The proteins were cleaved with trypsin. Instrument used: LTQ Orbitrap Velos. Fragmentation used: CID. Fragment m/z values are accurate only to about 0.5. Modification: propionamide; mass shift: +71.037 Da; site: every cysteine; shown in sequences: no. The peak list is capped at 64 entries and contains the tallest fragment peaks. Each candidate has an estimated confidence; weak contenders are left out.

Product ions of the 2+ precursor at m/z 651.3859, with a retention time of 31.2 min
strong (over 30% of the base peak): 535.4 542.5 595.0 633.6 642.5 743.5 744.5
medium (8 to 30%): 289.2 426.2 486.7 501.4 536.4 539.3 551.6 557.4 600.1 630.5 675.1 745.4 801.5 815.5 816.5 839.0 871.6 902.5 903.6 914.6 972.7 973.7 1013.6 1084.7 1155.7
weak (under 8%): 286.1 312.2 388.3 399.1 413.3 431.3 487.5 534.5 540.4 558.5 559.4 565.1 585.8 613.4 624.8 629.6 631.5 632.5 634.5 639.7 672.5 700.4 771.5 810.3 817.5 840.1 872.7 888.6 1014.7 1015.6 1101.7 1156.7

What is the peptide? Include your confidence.
LSETKLEIVAAK (very high)

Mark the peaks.
y3+ at 289.2, b3-H2O+ at 312.2, y4+ at 388.3, b4-H2O+ at 413.3, b4+ at 431.3, y5+ at 501.4, y10++ at 551.6, b5+ at 559.4, y11++ at 595.0, y6-NH3+ at 613.4, y6+ at 630.5, y6+ iso1 at 631.5, prec-H2O++ at 642.5, b6+ at 672.5, y7+ at 743.5, b7+ at 801.5, y8+ at 871.6, y8+ iso1 at 872.7, b8+ at 914.6, y9+ at 972.7, y9+ iso1 at 973.7, b9+ at 1013.6, b9+ iso1 at 1014.7, b10+ at 1084.7, y10+ at 1101.7, b11+ at 1155.7, b11+ iso1 at 1156.7